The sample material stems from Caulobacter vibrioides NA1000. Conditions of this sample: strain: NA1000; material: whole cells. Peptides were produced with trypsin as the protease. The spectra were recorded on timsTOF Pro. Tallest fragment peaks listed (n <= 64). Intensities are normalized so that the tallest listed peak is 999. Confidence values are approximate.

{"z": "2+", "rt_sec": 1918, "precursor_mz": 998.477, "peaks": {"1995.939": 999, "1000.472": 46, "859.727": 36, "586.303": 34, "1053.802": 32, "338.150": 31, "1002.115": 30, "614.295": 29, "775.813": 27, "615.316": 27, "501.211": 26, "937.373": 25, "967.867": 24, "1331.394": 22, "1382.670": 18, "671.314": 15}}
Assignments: 1382.670 (y14), 338.150 (b3), 501.211 (b4), 614.295 (b5), 671.314 (b6), 586.303 (a5), 1995.939 (p)
Hits: {"HEAYLGGSSTYEVEIAGGR": "uncertain"}